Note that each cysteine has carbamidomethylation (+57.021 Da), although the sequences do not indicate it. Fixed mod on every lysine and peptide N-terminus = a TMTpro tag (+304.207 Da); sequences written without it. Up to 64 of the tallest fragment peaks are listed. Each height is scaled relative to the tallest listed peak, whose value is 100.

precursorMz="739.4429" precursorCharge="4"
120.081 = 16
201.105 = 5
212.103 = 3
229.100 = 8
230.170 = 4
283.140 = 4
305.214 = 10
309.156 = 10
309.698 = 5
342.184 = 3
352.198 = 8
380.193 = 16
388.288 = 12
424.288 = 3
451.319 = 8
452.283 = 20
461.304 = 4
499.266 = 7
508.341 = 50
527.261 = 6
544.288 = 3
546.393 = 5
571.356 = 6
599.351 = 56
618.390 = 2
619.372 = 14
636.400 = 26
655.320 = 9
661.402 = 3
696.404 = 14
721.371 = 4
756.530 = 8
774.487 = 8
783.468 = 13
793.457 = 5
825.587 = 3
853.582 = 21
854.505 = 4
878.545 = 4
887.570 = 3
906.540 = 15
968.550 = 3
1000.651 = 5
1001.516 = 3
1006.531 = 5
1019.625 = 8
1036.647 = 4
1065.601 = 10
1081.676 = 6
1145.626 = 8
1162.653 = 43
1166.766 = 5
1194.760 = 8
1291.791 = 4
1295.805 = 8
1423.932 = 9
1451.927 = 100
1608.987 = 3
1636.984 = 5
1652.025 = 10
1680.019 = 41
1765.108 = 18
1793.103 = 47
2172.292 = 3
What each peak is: 451.319 is y1, 508.341 is y2, 636.400 is y3, 783.468 is y4, 854.505 is y5, 968.550 is y6, 1065.601 is y7, 1162.653 is y8, 452.283 is b1, 599.351 is b2, 696.404 is b3, 793.457 is b4, 906.540 is b5, 1019.625 is b6, 1451.927 is b7, 1680.019 is b9, 1793.103 is b10, 2172.292 is b14, 618.390 is y3-18, 619.372 is y3-17, 1145.626 is y8-17, 424.288 is a1, 571.356 is a2, 878.545 is a5, 1423.932 is a7, 1652.025 is a9, 1765.108 is a10, 201.105 is internal-PM-28, 212.103 is internal-PN, 229.100 is internal-PM, 283.140 is internal-PNA, 309.156 is internal-PPN, 342.184 is internal-PML, 380.193 is internal-PPNA, 527.261 is internal-PPNAF, 546.393 is internal-LK, 655.320 is internal-PPNAFQ, 661.402 is internal-KPM, 756.530 is internal-PILK, 774.487 is internal-LKPM, 853.582 is internal-PPILK, 120.081 is F immonium, 305.214 is cleaved tag
Best candidate: FFPPILKPMLPPNAFQGK
Probability correct: 99%
PTMs: only the fixed ones | Elemental formula: C125[13C]21H227N25[15N]6O30S | Precursor mass error: -0.4 ppm | Backbone bonds with an ion: 16 of 17 | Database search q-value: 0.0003 | From protein: 2,4-dienoyl-CoA reductase [(3E)-enoyl-CoA-producing], mitochondrial (Decr1, Q64591) | Taxon: Rattus norvegicus | Residues whose order the peaks leave open: P8-M9

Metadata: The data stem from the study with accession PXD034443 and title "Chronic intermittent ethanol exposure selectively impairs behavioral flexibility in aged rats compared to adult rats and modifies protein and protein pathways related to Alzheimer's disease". The sample originates from Rattus norvegicus. Sample conditions: material: hippocampus; time: young adult (8 weeks old at start); tmt mix: ethanol gavage and water gavage rats; fraction: 15. Proteins were cut into peptides with trypsin. Data acquired on Q Exactive HF.